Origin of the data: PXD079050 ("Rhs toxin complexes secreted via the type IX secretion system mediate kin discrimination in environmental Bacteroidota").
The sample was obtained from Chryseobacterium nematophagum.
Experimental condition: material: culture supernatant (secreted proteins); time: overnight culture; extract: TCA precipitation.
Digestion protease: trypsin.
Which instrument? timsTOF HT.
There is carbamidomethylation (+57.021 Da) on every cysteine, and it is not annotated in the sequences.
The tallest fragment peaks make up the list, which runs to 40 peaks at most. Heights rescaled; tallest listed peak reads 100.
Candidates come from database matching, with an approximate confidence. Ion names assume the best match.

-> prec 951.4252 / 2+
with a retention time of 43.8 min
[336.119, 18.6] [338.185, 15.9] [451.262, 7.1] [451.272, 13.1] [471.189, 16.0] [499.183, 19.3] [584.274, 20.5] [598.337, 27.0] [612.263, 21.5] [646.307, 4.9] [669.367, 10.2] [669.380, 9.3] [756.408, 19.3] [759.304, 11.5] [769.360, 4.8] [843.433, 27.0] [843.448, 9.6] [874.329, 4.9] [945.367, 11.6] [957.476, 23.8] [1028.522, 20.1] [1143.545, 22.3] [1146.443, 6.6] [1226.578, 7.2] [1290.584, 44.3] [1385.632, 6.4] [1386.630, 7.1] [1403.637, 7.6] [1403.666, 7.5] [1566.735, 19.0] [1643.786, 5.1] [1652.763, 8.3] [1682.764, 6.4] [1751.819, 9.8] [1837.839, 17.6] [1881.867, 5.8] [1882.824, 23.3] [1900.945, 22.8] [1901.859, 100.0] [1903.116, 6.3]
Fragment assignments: y2+ 338.19, y3+ 451.26, y4+ 598.34, y5+ 669.37, y6+ 756.41, y7+ 843.43, y8+ 957.48, y9+ 1028.52, y10+ 1143.55, y11+ 1290.58, y12+ 1403.67, y13+ 1566.74, b3+ 336.12, b4+ 499.18, b5+ 612.26, b6+ 759.30, b7+ 874.33, b8+ 945.37, b10+ 1146.44, y11-CH4SO+ 1226.58, y12-H2O+ 1385.63, y12-NH3+ 1386.63, a4+ 471.19, a5+ 584.27
Rank 1: GYDYIM[Oxidation]DANSSAFIYR
Conf.: very strong
Alternative assignments: none found
Modifications: oxidation on M6 | Formula: C85H120N20O28S | Precursor mass error: +3.0 ppm | Protein match: OmpH family outer membrane protein (D1631_04805, A0A3M7LE65) | Order taken from the database: G1-D3, Y15-R16